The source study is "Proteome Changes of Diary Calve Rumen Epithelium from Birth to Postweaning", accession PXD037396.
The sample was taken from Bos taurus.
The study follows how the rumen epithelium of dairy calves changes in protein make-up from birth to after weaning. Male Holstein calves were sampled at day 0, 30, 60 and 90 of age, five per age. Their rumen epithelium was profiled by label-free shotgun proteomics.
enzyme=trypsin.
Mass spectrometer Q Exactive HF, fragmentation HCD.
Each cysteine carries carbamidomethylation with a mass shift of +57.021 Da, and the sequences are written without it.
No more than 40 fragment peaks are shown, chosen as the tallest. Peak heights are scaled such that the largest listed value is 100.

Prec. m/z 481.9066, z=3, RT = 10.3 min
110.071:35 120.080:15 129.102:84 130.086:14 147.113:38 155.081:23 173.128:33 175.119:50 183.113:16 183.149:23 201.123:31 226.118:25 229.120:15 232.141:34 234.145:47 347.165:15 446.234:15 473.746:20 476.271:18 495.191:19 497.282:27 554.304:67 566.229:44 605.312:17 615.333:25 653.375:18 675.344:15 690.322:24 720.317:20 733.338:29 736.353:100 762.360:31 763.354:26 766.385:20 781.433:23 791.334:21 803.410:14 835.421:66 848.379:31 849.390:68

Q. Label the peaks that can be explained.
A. {"y1": 175.119, "y5": 497.282, "y6": 554.304, "y7": 653.375, "y9": 781.433, "b5": 495.191, "b6": 566.229, "b8": 720.317, "b9": 791.334, "int GAP": 226.118, "immonium H": 110.071}

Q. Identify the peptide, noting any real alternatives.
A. HGDQGAPGAVGPAGPR
Probability correct: 0.99

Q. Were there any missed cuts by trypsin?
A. None were missed.